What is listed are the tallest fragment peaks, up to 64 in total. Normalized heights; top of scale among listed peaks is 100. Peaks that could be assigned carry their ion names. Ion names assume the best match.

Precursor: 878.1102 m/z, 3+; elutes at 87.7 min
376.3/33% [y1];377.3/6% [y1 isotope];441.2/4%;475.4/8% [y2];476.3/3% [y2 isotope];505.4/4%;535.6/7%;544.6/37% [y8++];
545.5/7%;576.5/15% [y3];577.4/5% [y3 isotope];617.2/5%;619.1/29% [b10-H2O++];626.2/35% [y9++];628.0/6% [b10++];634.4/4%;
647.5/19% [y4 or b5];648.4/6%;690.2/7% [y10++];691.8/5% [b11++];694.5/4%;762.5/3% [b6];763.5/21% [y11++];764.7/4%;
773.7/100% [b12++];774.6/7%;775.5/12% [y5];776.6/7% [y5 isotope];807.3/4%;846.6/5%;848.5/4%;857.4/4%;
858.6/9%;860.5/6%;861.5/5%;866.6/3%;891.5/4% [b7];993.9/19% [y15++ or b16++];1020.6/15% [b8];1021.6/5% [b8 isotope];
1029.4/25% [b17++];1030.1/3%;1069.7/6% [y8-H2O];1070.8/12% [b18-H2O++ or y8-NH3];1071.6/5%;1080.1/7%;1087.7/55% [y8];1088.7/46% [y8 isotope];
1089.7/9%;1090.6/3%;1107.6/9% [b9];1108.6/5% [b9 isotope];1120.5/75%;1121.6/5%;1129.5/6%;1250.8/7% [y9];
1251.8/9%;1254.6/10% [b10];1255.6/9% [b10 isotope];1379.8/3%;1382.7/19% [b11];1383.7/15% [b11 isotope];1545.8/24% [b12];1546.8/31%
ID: [+229.1629]-GSSSVDEESFQYPSQQATVK[+229.1629]
Estimated confidence: confident
Modifications: a TMT 6/10/11-plex tag on the N-terminus and a TMT 6/10/11-plex tag on K20 | Chemical formula: C108[13C]8H180N26[15N]2O41 | Matched intensity: 72% | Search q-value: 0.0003 | From protein: HMG domain-containing protein 4 (HMGXB4, Q9UGU5) | Location: 202-221

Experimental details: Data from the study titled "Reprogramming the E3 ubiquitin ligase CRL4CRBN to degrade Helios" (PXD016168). Taxon: Homo sapiens. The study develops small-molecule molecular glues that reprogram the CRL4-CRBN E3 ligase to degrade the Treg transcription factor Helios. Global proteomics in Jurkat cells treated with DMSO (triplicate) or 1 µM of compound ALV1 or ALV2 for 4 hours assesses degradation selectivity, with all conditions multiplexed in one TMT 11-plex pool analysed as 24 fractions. Sample conditions: run type: fraction series; strain: Jurkat; material: cells; health: T-cell acute lymphoblastic leukemia cell line; time: 4 hours; tmt channels: vehicle (DMSO) x3, ALV1 1 µM, ALV2 1 µM; fraction: 13. The digestion used trypsin. Precursors were fragmented using CID; instrument: Orbitrap Fusion Lumos. Fragments were measured at unit resolution, so match them within 0.5 m/z.